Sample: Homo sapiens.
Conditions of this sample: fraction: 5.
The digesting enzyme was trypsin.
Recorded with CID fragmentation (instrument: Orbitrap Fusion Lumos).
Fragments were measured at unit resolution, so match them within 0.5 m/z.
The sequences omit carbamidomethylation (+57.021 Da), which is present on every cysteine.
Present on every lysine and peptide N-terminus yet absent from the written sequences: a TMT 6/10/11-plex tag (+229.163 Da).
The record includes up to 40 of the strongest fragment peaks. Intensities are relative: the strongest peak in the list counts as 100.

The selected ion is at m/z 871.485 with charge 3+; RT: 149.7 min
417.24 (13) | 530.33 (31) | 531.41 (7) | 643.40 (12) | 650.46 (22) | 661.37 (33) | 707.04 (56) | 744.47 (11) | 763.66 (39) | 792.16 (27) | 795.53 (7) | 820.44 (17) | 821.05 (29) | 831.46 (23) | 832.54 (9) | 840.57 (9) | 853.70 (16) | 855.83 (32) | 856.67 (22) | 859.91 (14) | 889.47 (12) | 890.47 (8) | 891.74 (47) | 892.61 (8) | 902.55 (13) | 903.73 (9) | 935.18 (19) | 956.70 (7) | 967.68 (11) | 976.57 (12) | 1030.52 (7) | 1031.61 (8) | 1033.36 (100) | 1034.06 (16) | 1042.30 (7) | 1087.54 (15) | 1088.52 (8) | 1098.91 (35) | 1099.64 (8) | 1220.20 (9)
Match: NAQM(ox)AQSPILLLGGAASTLLQNR
Match confidence: secure
Modifications: oxidation on M4
Monoisotopic mass: 2611.4319 Da
Share of listed intensity explained: 78%
Protein match: 2-hydroxyacyl-CoA lyase 2 (ILVBL, A1L0T0)
Observed mass: 2611.433 Da
Fragment annotation: {"417.24": "y(3)", "530.33": "y(4)", "531.41": "y(4) iso1", "643.40": "y(5)", "650.46": "b(10)^2", "707.04": "b(11)^2", "744.47": "y(6)", "763.66": "b(12)^2", "792.16": "b(13)^2", "820.44": "b(14)^2", "831.46": "y(7)", "832.54": "y(7) iso1", "853.70": "y(17)-18^2", "855.83": "b(15)^2", "889.47": "b(6)", "890.47": "b(6) iso1", "891.74": "b(16)^2", "902.55": "y(8)", "903.73": "y(8) iso1", "935.18": "b(17)^2", "976.57": "b(7) or b(18)-18^2", "1030.52": "y(10)", "1033.36": "b(19)-18^2", "1042.30": "b(19)^2", "1087.54": "y(11)", "1088.52": "y(11) iso1", "1098.91": "b(20)^2", "1099.64": "y(21)^2"}